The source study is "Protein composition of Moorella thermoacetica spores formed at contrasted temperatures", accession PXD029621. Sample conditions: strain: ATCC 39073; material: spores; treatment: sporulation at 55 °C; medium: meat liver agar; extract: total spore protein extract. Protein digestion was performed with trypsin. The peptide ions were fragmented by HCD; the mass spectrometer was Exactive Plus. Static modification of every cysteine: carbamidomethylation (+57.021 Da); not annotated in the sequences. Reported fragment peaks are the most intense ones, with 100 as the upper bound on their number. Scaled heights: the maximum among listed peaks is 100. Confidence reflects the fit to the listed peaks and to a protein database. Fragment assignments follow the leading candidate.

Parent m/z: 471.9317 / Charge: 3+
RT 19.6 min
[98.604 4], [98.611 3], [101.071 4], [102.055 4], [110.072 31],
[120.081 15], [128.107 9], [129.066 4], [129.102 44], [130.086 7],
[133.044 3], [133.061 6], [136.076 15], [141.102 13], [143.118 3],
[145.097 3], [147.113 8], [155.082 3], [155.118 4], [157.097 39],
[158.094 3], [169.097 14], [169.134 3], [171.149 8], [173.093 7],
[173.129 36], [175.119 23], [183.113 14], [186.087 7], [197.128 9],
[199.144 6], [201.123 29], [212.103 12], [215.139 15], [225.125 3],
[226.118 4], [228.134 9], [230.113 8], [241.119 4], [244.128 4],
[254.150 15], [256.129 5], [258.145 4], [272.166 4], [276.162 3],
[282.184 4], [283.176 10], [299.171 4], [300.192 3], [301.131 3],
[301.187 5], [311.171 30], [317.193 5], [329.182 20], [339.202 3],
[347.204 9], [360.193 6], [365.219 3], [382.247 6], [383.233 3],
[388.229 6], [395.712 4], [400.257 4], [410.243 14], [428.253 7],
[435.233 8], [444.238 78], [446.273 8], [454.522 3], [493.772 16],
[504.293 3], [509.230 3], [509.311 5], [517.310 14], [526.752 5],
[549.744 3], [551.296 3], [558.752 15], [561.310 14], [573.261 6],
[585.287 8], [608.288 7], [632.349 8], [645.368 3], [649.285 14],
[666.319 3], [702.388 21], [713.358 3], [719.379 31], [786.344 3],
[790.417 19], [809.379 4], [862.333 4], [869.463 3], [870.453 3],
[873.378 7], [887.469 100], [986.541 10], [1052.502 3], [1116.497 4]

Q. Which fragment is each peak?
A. 175.119 y1+, 504.293 y4+, 561.310 y5+, 632.349 y6+, 719.379 y7+, 360.193 y7++, 790.417 y8+, 395.712 y8++, 887.469 y9+, 444.238 y9++, 986.541 y10+, 493.772 y10++, 157.097 b2+, 228.134 b3+, 329.182 b4+, 428.253 b5+, 158.094 y1-NH3+, 869.463 y9-H2O+, 435.233 y9-H2O++, 311.171 b4-H2O+, 410.243 b5-H2O+, 509.311 b6-H2O+, 129.102 a2+, 301.187 a4+, 400.257 a5+, 101.071 int GA-CO, 129.066 int GA, 141.102 int PA-CO, 145.097 int AT-CO, 155.082 int AT-H2O, 169.097 int PA, 169.134 int VP-CO, 171.149 int VV-CO, 173.093 int AT, 173.129 int TV-CO, 183.113 int TV-H2O, 197.128 int VP, 199.144 int VV, 201.123 int TV, 212.103 int GAT-H2O, 230.113 int GAT, 256.129 int PAS, 282.184 int TVV-H2O, 300.192 int TVV

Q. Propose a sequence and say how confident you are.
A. VGATVVPASAGNSKR - 0.99

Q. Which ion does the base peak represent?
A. m/z: 887.469 | Ion: y9+ | Description: the last 9 residues (PASAGNSKR), charge 1+

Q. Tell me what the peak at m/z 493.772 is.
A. m/z 493.772: y10++, the last 10 residues (VPASAGNSKR), charge 2+.

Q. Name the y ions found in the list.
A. y1, y4, y5, y6, y7, y8, y9 and y10.

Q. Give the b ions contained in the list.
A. b2, b3, b4 and b5.